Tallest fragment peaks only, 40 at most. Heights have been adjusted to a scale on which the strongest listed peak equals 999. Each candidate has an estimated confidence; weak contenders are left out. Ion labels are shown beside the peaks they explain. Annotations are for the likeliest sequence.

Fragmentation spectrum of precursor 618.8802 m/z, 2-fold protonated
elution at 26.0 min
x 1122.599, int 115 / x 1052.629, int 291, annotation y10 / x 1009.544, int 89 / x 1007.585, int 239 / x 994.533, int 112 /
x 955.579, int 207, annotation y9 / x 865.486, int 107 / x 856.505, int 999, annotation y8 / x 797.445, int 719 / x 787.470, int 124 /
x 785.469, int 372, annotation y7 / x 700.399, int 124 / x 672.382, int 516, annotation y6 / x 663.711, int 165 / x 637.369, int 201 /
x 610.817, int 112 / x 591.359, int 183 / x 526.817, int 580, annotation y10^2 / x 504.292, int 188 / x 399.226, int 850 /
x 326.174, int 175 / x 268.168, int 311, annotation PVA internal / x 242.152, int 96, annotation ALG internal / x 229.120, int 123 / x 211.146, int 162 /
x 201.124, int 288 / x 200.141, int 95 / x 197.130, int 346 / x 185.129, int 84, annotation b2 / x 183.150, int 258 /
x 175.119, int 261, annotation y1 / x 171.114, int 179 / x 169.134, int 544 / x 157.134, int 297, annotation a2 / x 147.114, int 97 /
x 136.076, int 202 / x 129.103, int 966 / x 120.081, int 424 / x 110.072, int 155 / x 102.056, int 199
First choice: AIPVALGNNVLR
Estimated confidence: 99%
Could also be: none close
Chemical formula: C55H97N17O15; Theoretical neutral mass: 1235.7350 Da; Precursor error: +8.8 ppm; From protein: Type II secretion system protein E (DEACI_1536, A0A8S0VX53); Precursor neutral mass: 1235.746 Da

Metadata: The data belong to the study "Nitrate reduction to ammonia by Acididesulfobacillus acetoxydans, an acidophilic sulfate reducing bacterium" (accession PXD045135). Organism(s): Acididesulfobacillus acetoxydans. Recorded for this sample: strain: DSM 29876; material: cells; medium: anoxic basal medium with glycerol and yeast extract; time: mid-exponential phase; treatment: nitrate as electron acceptor (20 mM nitrate). Cleaved with trypsin. Spectra from Orbitrap Exploris 480, fragmentation method HCD.